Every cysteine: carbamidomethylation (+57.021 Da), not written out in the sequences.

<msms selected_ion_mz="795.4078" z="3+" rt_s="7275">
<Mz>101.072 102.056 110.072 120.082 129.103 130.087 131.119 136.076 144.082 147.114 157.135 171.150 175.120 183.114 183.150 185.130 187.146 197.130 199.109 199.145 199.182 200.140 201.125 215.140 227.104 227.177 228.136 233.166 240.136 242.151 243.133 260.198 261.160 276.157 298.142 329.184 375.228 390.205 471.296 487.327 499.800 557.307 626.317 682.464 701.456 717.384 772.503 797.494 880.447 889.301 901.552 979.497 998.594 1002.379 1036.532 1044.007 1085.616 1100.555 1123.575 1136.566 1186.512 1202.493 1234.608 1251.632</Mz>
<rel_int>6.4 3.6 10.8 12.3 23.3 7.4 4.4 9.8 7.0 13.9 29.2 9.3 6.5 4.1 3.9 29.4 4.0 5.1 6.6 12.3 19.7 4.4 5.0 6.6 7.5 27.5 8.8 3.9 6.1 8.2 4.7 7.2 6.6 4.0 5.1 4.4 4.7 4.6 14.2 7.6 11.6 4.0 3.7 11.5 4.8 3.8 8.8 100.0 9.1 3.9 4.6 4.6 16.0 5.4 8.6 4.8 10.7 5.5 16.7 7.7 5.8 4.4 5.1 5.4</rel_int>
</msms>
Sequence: IAINDDYHEDLSPEATINLLK
Estimated probability: 99%
PTMs: none; Elemental formula: C105H166N26O37; Calculated mass: 2383.1907 Da; Precursor error: +4.5 ppm; Explained intensity: 36%; Backbone bonds with an ion: 12 of 20; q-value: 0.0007; From protein: Uncharacterized protein (CAALFM_C200400CA, A0A1D8PG37); Location: 177-197; Species: Candida albicans; Precursor neutral mass: 2383.202 Da; Residues whose order the peaks leave open: I1-A2, N4-D10, T16-I17
Fragment matches: E immonium 102.06; H immonium 110.07; y1-H2O+ 129.10; y1-NH3+ 130.09; Y immonium 136.08; y1+ 147.11; a2+ 157.14; b2+ 185.13; y3++ 187.15; y2+ 260.20; int(PEA) 298.14; int(TIN) 329.18; y4+ 487.33; y9++ 499.80; int(PEATIN) 626.32; y6+ 701.46; y7+ 772.50; y8+ 901.55; y9+ 998.59; y18++ 1044.01; y10+ 1085.62; y19++ 1100.56; b10+ 1186.51

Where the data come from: Organism(s): Candida albicans. Recorded for this sample: material: isolated mitochondria; extract: FASP trypsin digest. Digested with trypsin. Spectra were recorded on LTQ Orbitrap Elite using HCD fragmentation.